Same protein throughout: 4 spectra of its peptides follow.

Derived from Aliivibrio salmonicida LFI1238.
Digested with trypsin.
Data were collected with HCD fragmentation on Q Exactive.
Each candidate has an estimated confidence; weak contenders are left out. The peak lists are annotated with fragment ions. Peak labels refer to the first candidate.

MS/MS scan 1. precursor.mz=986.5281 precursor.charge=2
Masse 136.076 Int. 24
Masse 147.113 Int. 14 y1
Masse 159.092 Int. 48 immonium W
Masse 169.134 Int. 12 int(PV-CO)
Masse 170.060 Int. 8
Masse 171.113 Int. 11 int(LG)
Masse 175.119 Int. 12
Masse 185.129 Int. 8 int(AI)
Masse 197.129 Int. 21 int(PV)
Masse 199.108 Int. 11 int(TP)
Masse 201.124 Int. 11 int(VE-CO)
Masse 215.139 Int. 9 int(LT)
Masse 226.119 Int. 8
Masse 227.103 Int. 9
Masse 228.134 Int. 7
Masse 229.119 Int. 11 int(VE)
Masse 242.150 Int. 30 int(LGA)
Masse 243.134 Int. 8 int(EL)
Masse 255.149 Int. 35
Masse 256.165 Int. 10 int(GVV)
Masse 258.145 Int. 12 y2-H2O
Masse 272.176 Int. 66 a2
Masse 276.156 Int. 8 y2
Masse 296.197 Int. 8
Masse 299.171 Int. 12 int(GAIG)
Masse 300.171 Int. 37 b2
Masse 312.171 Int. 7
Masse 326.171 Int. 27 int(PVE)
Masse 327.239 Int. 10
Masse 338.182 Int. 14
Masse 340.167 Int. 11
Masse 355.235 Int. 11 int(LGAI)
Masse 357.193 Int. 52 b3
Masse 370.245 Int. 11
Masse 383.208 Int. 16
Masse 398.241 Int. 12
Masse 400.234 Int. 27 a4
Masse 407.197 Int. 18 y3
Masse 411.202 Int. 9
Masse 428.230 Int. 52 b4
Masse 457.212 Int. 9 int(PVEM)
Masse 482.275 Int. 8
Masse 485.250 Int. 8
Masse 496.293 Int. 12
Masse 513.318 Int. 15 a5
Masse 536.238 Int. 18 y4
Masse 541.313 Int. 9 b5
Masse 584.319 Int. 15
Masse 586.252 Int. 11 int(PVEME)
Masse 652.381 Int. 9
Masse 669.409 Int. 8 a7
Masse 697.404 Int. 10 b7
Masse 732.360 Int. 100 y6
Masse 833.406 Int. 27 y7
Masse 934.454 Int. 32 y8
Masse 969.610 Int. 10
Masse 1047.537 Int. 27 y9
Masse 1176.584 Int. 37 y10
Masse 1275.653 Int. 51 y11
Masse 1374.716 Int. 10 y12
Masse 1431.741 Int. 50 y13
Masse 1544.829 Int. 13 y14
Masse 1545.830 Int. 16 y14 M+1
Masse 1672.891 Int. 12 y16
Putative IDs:
1. WLGAIGVVELTTPVEMEK (0.99)

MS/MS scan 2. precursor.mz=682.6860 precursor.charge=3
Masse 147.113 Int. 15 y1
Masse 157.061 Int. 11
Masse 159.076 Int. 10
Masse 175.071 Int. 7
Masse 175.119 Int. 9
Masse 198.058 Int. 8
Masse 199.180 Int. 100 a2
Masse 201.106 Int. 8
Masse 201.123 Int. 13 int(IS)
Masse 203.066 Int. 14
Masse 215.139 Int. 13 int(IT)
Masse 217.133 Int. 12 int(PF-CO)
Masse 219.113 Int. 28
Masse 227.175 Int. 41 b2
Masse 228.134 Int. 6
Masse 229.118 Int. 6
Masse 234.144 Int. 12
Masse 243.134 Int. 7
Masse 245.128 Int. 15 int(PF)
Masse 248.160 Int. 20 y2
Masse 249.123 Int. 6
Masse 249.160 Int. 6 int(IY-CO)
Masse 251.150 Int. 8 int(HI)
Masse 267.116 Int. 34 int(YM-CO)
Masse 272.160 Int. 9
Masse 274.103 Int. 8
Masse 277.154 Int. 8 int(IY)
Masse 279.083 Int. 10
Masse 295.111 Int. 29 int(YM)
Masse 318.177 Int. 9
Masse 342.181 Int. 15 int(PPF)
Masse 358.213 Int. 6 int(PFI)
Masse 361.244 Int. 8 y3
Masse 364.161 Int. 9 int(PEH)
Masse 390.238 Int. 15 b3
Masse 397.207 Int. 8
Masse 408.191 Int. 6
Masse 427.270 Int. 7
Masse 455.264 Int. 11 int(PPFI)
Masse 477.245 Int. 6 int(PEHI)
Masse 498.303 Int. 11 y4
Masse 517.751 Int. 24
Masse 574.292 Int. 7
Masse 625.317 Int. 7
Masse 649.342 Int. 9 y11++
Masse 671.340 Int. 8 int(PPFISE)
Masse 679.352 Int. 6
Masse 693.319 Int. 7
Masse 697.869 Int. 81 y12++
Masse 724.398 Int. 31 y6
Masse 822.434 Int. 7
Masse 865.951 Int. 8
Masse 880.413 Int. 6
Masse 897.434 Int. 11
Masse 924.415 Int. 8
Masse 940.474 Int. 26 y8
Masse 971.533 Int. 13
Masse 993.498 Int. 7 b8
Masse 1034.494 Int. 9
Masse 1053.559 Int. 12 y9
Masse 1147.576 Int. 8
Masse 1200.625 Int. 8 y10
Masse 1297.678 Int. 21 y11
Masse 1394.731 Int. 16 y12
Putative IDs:
1. LIYMMPPFISEPEHITK (0.99)

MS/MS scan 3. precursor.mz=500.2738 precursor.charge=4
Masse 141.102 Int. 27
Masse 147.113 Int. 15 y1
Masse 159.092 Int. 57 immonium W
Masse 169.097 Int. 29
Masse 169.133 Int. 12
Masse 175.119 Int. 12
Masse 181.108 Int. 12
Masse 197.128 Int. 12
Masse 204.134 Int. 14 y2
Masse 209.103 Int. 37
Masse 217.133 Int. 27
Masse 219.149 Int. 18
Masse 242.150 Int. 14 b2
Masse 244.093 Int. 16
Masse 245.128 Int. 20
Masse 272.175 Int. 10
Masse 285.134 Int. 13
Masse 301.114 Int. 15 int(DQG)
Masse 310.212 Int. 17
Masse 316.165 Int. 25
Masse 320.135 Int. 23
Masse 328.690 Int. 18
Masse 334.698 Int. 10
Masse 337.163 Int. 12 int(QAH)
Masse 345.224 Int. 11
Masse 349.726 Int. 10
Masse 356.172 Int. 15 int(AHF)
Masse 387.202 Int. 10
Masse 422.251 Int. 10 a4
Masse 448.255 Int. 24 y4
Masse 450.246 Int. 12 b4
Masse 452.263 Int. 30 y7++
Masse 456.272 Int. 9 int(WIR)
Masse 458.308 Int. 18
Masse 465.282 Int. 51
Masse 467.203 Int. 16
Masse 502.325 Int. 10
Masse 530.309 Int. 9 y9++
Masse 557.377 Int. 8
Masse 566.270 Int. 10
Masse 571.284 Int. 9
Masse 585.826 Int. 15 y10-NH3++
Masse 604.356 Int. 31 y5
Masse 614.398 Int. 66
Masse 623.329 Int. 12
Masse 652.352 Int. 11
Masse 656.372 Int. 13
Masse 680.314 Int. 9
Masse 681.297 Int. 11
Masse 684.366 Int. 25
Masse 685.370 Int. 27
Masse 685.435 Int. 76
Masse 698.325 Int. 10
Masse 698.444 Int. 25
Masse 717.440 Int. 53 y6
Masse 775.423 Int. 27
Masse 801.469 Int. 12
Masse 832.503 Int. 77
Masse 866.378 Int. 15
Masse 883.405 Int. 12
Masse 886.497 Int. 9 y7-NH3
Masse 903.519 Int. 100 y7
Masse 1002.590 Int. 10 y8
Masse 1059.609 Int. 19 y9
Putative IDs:
1. IQAHFVDQGVWIRPFGK (0.99)
Probable co-eluting peptide: APFAGVIGIR (2+), giving 169.097 b2; 175.119 y1; 316.165 b3; 345.224 y3; 387.202 b4; 458.308 y4; 557.377 y5; 614.398 y6; 656.372 b7; 685.435 y7; 832.503 y8

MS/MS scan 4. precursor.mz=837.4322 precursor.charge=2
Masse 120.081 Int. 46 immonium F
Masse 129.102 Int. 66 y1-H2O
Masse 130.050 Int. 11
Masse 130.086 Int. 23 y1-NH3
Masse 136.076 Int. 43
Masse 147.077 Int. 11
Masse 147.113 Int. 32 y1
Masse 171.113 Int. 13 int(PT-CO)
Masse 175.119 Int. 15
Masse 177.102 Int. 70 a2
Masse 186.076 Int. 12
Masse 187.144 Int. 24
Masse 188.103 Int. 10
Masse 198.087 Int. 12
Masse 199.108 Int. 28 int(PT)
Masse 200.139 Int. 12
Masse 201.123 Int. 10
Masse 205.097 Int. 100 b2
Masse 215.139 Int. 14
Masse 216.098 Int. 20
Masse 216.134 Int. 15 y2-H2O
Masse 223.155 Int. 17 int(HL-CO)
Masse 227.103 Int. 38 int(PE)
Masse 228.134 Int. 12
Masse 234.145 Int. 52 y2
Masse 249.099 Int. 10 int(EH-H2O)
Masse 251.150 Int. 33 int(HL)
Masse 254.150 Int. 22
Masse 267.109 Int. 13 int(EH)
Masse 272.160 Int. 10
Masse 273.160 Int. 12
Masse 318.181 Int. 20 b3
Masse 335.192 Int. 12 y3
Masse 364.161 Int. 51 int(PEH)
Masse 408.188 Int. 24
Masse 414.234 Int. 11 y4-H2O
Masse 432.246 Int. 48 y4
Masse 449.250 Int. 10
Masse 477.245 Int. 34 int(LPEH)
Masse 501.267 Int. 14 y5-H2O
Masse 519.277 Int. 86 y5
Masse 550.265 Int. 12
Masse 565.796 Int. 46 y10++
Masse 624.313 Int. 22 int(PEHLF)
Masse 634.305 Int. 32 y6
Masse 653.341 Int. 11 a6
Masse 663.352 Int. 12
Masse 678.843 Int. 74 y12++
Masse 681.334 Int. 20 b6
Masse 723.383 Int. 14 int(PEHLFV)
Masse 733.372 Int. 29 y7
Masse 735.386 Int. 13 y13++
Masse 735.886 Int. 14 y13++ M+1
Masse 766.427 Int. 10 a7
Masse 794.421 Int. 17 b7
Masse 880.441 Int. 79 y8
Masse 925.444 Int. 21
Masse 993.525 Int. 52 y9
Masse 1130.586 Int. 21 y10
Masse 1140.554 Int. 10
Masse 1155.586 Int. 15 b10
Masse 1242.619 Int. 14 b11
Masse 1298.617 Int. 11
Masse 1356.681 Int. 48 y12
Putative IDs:
1. GFLPEHLFVDSPTSK (0.99)

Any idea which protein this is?
Adenosylmethionine-8-amino-7-oxononanoate aminotransferase (bioA, B6ESC8).

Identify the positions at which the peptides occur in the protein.
GFLPEHLFVDSPTSK (168-182), WLGAIGVVELTTPVEMEK (362-379), IQAHFVDQGVWIRPFGK (380-396), LIYMMPPFISEPEHITK (397-413).

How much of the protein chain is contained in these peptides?
They cover 16% of the protein, 67 of its 426 residues.